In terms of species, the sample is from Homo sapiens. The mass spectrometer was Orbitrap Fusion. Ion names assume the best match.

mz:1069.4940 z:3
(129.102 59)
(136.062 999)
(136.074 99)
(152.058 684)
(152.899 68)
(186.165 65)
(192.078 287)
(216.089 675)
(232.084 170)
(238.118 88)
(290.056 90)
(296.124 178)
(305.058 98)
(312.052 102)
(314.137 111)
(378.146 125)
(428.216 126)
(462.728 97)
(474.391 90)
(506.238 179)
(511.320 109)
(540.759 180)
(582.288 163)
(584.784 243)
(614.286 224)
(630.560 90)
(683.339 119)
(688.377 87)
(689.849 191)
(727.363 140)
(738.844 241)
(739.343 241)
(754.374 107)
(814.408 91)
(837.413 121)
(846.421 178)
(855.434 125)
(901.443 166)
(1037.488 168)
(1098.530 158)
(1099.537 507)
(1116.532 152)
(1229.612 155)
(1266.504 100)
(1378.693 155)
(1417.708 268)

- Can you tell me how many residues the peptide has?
  30 residues in total.

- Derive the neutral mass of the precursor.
  Computed: 3205.460 Da. Method: (m/z − 1.00728) × 3.

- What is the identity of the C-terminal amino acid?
  Asparagine, i.e. N.

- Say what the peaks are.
  y3 at 428.216 | y5 at 614.286 | y6 at 727.363 | y7 at 814.408 | y8 at 901.443 | y10 at 1099.537 | y11 at 1266.504 | y13++ at 738.844 | b5 at 582.288 | b6 at 683.339 | b7 at 754.374 | b8 at 855.434 | b11 at 1116.532 | b12 at 1229.612 | b14 at 1417.708 | y11-H3PO4++ at 584.784 | y13-H3PO4 at 1378.693 | y13-H3PO4++ at 689.849 | y16-H3PO4++ at 846.421 | y19-NH3++ at 1037.488 | b8-H2O at 837.413 | b9-H2O++ at 462.728 | b10-H2O++ at 506.238 | b11-H2O at 1098.530 | int(PSE-H2O) at 296.124 | int(PSE) at 314.137 | int(PLS(ph)) at 378.146 | y13++ isotope at 739.343

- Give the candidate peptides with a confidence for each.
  {"R(+10)NSVDTATSSSLSTPSEPLS(ph)PTSSLGEER(+10)N": 0.99}

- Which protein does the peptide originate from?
  Glycogen [starch] synthase, muscle (GYS1, P13807), residues 708 to 737.